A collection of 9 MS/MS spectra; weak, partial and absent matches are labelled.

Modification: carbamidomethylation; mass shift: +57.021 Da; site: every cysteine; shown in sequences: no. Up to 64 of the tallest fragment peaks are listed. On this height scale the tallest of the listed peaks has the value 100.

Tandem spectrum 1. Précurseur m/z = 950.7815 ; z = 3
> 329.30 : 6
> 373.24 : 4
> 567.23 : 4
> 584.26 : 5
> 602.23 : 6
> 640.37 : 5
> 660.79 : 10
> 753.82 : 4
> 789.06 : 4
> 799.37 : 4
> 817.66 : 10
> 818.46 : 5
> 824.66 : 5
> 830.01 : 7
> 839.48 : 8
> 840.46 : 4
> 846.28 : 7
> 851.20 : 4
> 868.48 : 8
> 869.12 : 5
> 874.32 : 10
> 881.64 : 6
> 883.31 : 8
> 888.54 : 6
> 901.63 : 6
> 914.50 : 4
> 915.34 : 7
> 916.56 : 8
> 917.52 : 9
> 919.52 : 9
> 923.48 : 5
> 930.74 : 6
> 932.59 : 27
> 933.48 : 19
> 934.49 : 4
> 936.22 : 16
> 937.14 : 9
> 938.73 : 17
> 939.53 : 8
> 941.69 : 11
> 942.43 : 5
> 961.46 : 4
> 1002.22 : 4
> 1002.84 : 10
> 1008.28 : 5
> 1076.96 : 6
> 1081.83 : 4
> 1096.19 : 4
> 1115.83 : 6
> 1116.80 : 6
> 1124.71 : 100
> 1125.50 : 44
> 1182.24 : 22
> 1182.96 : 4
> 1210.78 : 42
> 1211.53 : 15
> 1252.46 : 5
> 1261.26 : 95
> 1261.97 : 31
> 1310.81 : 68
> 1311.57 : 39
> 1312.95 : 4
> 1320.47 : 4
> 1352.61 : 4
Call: no reliable match

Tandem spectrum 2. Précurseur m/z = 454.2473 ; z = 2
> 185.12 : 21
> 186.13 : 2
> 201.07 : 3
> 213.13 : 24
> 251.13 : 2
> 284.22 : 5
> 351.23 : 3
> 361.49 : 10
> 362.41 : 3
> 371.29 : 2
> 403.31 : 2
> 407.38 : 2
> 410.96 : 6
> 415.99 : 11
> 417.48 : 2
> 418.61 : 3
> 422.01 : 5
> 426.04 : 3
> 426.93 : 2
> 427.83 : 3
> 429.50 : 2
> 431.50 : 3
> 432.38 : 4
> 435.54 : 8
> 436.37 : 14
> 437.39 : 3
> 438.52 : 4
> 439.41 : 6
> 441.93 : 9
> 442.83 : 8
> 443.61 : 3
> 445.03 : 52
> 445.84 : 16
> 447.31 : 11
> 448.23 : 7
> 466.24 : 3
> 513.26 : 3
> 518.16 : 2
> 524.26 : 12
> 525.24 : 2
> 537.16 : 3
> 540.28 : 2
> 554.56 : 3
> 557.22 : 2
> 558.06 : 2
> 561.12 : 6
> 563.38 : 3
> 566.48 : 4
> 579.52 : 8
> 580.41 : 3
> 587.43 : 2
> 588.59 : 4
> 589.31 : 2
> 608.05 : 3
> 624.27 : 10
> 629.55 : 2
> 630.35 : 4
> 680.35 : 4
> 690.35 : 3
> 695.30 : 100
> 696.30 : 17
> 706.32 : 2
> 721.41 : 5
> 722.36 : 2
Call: VIASAFGDK
ID confidence: leaning
Peak identities:
466.24  y4
537.16  y5
624.27  y6
695.30  y7
213.13  b2
284.22  b3
371.29  b4
589.31  b6
185.12  a2
445.03  precursor-H2O²⁺
696.30  y7 13C

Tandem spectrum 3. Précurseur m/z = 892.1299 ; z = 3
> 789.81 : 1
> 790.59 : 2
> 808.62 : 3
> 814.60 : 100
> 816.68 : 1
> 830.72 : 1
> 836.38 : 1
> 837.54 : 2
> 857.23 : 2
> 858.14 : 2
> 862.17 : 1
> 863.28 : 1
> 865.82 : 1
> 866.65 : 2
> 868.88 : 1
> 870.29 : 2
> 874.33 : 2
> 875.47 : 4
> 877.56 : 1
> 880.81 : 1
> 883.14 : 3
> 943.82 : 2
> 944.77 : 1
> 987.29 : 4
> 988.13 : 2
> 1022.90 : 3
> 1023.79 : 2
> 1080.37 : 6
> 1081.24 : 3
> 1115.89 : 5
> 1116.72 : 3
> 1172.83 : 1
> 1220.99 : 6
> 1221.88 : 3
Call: AYPLADASLTQEILDLVQQASHYK
ID confidence: leaning
Peak identities:
987.29  y17²⁺

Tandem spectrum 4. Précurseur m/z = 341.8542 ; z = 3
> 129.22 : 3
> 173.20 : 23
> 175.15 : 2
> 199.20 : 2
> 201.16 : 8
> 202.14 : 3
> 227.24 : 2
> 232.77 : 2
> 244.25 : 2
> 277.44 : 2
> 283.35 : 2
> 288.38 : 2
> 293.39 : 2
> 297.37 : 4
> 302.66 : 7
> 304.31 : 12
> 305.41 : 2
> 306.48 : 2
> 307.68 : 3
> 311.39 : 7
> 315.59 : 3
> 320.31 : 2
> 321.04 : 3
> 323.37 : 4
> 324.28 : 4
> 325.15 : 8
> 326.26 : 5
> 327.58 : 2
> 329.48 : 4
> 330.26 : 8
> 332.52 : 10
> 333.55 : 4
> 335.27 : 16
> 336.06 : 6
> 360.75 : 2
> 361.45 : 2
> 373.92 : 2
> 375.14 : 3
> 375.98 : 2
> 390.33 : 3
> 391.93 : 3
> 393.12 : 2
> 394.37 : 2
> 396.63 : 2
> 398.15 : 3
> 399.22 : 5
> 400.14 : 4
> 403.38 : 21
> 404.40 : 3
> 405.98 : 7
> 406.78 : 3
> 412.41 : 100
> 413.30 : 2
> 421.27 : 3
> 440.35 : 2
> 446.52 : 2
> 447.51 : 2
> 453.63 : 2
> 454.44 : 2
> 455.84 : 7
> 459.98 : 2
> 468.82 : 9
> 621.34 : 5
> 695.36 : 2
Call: SIKYEVER
ID confidence: fairly confident
Peak identities:
175.15  y1
304.31  y2
403.38  y3
412.41  y6²⁺
468.82  y7²⁺
201.16  b2
329.48  b3
621.34  b5
173.20  a2
404.40  y3 13C

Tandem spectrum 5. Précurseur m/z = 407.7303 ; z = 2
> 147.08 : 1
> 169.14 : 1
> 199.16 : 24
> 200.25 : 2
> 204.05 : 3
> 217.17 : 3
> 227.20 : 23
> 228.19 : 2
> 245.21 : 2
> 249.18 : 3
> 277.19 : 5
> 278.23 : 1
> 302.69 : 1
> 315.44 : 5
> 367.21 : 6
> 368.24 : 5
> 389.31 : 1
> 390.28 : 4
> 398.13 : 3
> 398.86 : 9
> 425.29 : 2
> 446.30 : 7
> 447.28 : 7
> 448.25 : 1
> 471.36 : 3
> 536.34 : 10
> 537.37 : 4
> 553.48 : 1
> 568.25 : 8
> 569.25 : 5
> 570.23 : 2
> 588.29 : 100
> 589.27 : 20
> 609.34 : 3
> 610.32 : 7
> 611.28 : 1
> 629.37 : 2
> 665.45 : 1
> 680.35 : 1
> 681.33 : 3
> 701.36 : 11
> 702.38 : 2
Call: no peptide assigned

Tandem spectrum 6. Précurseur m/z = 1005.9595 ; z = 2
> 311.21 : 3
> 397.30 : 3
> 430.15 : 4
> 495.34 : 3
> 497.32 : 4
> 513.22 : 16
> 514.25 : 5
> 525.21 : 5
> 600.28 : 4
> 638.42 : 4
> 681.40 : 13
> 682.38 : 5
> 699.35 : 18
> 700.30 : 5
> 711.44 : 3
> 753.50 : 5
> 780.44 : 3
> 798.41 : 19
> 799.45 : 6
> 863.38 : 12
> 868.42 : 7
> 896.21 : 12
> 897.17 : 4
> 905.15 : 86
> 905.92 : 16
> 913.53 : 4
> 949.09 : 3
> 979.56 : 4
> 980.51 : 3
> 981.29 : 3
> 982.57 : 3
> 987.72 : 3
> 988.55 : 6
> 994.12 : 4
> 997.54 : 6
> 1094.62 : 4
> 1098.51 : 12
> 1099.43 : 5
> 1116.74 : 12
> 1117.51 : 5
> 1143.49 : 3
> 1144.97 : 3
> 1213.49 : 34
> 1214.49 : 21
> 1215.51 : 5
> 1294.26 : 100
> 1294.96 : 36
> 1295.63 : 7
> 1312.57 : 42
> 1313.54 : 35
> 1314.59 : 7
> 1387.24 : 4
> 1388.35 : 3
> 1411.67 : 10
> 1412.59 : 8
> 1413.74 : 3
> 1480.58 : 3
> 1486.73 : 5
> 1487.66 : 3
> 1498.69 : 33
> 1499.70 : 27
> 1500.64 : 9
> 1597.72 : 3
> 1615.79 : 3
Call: SPSNIPDSDHEDREREK
ID confidence: tentative
Peak identities:
1098.51  y8
1213.49  y9
711.44  b7
798.41  b8
913.53  b9
1294.26  b12
905.15  y15-H2O²⁺
780.44  b8-H2O
896.21  b9-NH3
699.35  y5-H2O or y11-H2O²⁺
799.45  b8 13C
897.17  b9-NH3 13C
1099.43  y8 13C
1214.49  y9 13C

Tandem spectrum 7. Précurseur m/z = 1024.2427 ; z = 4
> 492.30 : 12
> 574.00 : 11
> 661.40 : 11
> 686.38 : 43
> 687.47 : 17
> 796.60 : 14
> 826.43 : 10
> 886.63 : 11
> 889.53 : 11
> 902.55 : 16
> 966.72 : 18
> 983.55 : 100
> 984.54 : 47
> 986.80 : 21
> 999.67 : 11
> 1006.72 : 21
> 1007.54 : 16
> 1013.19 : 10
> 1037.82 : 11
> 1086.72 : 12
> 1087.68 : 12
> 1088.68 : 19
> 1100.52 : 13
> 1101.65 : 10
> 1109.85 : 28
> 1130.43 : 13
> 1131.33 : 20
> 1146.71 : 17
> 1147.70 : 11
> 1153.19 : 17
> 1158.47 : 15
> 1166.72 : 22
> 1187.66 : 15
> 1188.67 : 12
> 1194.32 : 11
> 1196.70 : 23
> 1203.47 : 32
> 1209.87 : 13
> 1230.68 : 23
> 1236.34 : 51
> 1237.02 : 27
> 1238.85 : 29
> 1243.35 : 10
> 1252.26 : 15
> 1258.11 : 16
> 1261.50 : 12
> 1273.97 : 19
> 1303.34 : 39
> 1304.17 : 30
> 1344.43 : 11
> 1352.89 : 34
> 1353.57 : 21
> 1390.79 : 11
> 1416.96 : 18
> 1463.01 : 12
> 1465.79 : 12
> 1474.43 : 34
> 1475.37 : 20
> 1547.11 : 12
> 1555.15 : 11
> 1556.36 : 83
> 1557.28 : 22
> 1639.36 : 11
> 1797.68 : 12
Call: no confident match

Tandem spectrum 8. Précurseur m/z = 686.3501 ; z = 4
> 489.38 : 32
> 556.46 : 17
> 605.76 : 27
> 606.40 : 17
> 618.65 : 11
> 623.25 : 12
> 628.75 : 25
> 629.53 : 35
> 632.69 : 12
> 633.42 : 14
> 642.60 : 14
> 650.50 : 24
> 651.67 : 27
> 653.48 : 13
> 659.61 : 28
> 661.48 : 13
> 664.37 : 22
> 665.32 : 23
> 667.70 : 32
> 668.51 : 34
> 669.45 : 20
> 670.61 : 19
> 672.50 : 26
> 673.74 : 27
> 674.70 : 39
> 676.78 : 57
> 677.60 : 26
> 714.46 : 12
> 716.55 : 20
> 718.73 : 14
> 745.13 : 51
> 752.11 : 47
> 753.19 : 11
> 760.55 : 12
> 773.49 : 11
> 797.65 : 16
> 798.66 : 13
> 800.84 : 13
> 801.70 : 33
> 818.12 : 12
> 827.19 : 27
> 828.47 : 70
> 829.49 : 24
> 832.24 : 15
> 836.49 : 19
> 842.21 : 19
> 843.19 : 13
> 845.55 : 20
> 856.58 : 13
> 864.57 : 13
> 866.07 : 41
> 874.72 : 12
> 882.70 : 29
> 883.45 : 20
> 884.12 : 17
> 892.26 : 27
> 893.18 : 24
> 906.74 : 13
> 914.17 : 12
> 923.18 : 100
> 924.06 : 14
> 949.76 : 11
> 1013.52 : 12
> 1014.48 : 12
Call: no reliable match

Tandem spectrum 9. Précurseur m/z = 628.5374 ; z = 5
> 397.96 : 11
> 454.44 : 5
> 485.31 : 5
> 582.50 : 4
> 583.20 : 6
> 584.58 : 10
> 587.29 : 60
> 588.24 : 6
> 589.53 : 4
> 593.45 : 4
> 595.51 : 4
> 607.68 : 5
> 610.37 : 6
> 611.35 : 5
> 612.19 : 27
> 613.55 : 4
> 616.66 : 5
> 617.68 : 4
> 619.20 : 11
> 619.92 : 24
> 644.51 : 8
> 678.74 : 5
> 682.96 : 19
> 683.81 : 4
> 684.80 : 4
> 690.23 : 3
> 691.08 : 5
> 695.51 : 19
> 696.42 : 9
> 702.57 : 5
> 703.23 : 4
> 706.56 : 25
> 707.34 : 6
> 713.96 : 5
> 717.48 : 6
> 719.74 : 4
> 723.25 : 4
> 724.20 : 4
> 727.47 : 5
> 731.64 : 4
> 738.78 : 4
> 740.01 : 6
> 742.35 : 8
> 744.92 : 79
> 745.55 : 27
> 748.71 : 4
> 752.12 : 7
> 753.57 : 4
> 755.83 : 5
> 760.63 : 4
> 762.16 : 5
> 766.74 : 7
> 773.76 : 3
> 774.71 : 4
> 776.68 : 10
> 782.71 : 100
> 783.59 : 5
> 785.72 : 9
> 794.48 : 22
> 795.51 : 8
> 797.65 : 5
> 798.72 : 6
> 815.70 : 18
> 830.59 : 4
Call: unidentified

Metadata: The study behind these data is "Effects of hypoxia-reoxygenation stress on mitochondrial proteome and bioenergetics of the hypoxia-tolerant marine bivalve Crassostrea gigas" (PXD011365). This sample is of Magallana gigas origin. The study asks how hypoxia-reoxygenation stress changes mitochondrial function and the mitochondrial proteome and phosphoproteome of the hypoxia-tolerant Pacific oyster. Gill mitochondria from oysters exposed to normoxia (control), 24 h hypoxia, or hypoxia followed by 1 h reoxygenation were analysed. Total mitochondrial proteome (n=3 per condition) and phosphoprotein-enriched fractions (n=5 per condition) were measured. The proteins underwent trypsin digestion. Low-resolution MS/MS; allow 0.5 m/z on fragment masses.